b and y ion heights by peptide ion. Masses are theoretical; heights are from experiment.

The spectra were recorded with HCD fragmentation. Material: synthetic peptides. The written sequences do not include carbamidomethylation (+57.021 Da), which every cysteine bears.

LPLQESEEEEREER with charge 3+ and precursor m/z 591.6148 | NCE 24
175.119 5 y1
211.144 42 b2
304.162 21 y2
324.228 11 b3
359.678 26 y5^2
424.199 5 y6^2
452.287 5 b4
488.720 11 y7^2
596.757 26 y9^2
661.279 47 y10^2
725.308 68 y11^2
735.341 16 b12^2
781.850 100 y12^2
830.376 53 y13^2

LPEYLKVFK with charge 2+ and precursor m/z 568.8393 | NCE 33
147.113 11 y1
211.144 6 b2
294.181 12 y2
340.187 3 b3
393.250 8 y3
463.771 2 y7^2
503.250 4 b4
512.297 100 y8^2
521.345 9 y4
616.334 1 b5
634.429 9 y5
744.429 1 b6
797.492 27 y6
843.497 2 b7
926.535 25 y7
990.566 1 b8
1023.587 12 y8

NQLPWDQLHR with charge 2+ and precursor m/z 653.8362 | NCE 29
175.119 6 y1
243.109 59 b2
312.178 3 y2
356.193 26 b3
476.243 17 y7^2
532.785 10 y8^2
553.320 6 y4
668.347 4 y5
854.427 5 y6
951.480 100 y7
1064.564 15 y8

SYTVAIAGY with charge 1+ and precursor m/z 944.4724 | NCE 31
182.081 25 y1
239.103 28 y2
251.103 42 b2
310.140 30 y3
352.150 87 b3
451.219 47 b4
494.261 40 y5
522.256 100 b5
635.340 13 b6
706.377 4 b7

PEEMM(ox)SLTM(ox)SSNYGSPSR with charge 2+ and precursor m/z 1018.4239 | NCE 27
175.119 8 y1
227.103 25 b2
356.145 58 b3
359.204 83 y3
446.236 25 y4
487.186 17 b4
503.257 50 y5
634.221 42 b5
666.321 25 y6
721.253 17 b6
780.363 25 y7
834.337 42 b7
867.396 25 y8
954.428 100 y9
1101.463 50 y10
1202.511 100 y11
1315.595 42 y12
1402.627 75 y13
1549.662 17 y14

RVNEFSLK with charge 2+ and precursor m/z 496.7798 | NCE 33
147.113 87 y1
250.135 3 b4^2
256.177 2 b2
260.197 25 y2
323.669 3 b5^2
347.229 15 y3
367.185 13 b6^2
370.220 9 b3
494.297 9 y4
499.262 76 b4
623.340 1 y5
646.331 38 b5
733.363 100 b6
737.383 3 y6
836.451 2 y7
846.447 42 b7

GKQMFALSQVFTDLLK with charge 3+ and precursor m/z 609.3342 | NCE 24
147.113 5 y1
186.124 6 b2
260.197 4 y2
314.182 1 b3
368.716 8 y6^2
373.281 2 y3
388.710 7 b7^2
418.250 8 y7^2
432.226 6 b8^2
445.223 5 b4
482.279 8 y8^2
488.308 5 y4
496.255 9 b9^2
525.795 11 y9^2
545.789 11 b10^2
582.337 3 y10^2
589.356 22 y5
592.291 10 b5
617.856 3 y11^2
619.324 1 b11^2
663.328 20 b6
691.390 2 y12^2
727.361 1 b13^2
736.424 100 y6
776.412 25 b7
783.903 1 b14^2
835.492 50 y7
863.444 7 b8
963.551 12 y8
991.503 15 b9
1050.583 12 y9
1090.571 4 b10
1163.667 1 y10

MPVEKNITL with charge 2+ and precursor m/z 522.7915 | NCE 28
132.102 10 y1
229.101 9 b2
233.150 26 y2
328.169 11 b3
406.720 2 b7^2
408.745 2 y7^2
457.271 100 y8^2
585.307 3 b5
588.372 7 y5
699.349 5 b6
717.414 19 y6
812.433 17 b7
816.483 24 y7
913.535 41 y8

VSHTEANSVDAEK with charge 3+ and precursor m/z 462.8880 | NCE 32
147.113 19 y1
187.108 5 b2
276.155 14 y2
277.632 2 b5^2
281.148 2 y5^2
313.151 2 b6^2
324.167 7 b3
347.193 24 y3
370.172 3 b7^2
381.685 1 y7^2
413.688 3 b8^2
425.214 7 b4
462.219 100 y4
463.222 17 b9^2
554.257 14 b5
561.288 24 y5
625.294 19 b6
644.294 1 y12^2
648.320 25 y6
739.337 9 b7
762.363 5 y7
826.369 8 b8

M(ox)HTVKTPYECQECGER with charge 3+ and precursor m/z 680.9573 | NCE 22
175.119 2 y1
285.102 40 b2
361.183 2 y3
386.149 9 b3
469.676 9 y7^2
485.218 2 b4
487.742 11 b8^2
521.214 13 y4
534.198 4 y8^2
552.263 27 b9^2
632.278 16 b10^2
664.256 29 y10^2
696.308 16 b11^2
714.360 7 b6
714.780 7 y11^2
760.829 11 b12^2
778.315 11 y6
778.827 13 y12^2
828.361 24 y13^2
840.844 2 b13^2
878.885 100 y14^2
933.876 9 b15^2
938.345 18 y7
947.415 11 y15^2
974.476 2 b8
1067.388 9 y8
1103.519 2 b9
1327.504 2 y10

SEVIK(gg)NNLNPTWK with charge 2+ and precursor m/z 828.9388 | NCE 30
147.113 14 y1
217.082 65 b2
316.150 88 b3
333.192 26 y2
429.234 12 b4
434.240 7 y3
531.293 100 y4
614.825 26 y9^2
645.336 28 y5
662.846 6 b11^2
671.372 54 b5
720.902 17 y11^2
758.420 12 y6
785.415 5 b6
872.462 27 y7
899.458 4 b7
986.505 90 y8
1012.542 9 b8
1126.585 14 b9
1228.643 57 y9
1324.686 5 b11
1341.727 17 y10
1440.796 4 y11

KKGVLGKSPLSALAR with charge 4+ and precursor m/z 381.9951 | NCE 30
129.102 22 b2^2
175.119 26 y1
180.124 9 y3^2
207.147 1 b4^2
215.642 4 y4^2
246.156 68 y2
257.197 6 b2
259.158 4 y5^2
263.689 6 b5^2
299.196 16 b9^3
356.247 3 b7^2
359.240 100 y3
364.227 2 y7^2
365.901 2 b11^3
399.763 12 b8^2
413.287 9 b4
430.277 61 y4
448.290 22 b9^2
500.301 6 y10^2
504.832 15 b10^2
517.309 97 y5
526.371 5 b5
548.348 10 b11^2
556.843 1 y11^2
583.393 2 b6
583.866 6 b12^2
630.393 3 y6
711.488 3 b7
727.446 4 y7
798.520 2 b8
814.478 3 y8

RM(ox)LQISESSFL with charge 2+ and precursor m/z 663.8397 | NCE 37
132.102 27 y1
279.170 80 y2
329.689 8 b5^2
373.205 24 b6^2
417.228 16 b3
437.726 4 b7^2
545.286 100 b4
658.370 100 b5
745.403 41 b6
874.445 38 b7
961.477 12 b8
1048.509 42 b9
1195.578 6 b10

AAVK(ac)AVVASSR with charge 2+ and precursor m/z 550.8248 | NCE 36
143.081 10 b2
175.119 7 y1
242.150 17 b3
262.151 3 y2
341.218 23 b7^2
349.183 7 y3
412.255 9 b4
420.220 20 y4
430.253 4 y8^2
479.788 2 y9^2
483.293 5 b5
519.289 38 y5
582.361 2 b6
618.357 49 y6
689.394 100 y7
859.500 47 y8
958.568 10 y9